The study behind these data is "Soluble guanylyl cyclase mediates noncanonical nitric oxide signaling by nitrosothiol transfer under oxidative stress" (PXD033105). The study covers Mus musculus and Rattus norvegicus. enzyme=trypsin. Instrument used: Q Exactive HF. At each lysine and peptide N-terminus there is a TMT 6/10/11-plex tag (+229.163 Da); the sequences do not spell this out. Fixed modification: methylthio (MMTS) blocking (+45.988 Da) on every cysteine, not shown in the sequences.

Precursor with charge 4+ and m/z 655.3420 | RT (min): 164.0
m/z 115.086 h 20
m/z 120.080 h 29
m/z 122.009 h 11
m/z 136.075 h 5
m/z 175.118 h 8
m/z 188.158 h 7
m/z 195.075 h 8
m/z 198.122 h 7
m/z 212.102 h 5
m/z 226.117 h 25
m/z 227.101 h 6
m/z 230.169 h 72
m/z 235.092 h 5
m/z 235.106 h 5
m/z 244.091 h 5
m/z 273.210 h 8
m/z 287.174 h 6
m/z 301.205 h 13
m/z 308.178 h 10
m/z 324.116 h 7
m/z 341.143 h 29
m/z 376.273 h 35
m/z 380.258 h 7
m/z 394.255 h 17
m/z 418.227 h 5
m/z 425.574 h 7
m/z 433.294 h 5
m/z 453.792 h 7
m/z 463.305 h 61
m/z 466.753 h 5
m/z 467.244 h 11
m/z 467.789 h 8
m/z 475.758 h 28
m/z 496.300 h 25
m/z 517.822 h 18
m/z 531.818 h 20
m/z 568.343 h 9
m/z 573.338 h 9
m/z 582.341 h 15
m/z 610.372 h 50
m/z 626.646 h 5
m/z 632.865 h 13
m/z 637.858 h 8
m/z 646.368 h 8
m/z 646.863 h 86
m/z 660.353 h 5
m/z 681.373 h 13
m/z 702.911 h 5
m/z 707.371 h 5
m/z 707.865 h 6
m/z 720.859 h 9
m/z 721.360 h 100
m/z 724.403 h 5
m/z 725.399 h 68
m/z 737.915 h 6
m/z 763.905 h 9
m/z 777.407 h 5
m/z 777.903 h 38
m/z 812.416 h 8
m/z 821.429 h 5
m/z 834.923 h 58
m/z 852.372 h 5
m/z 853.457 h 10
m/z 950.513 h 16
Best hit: AKEFGATECINPQDFSK, probability 0.99
Modified residues: only the fixed ones
Molecular formula: C107[13C]12H187N24[15N]3O34S2
Calculated monoisotopic mass: 2617.3489 Da
Error: -3.8 ppm
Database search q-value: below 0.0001
Stretches of unproven order: K2-E3
Annotation: b9²⁺ (721.360); b8²⁺ (646.863); intact tag (230.169); y4 (725.399); y2 (463.305); b11²⁺ (834.923); y3 (610.372); b10²⁺ (777.903); y1 (376.273); internal PQD (341.143); immonium F (120.080); y6²⁺ (475.758); internal PQ (226.117); b5²⁺ (496.300); b6²⁺ (531.818); b3²⁺ (394.255); y6 (950.513); b7²⁺ (582.341); b1 (301.205); y6-NH3²⁺ (467.244); y5 (853.457); b7-H2O²⁺ (573.338); a1 (273.210); b4²⁺ (467.789); b8-H2O²⁺ (637.858); internal PQ-CO (198.122); internal QD (244.091); internal NP (212.102); internal FS (235.106); y6-H2O²⁺ (466.753); y5-H2O²⁺ (418.227)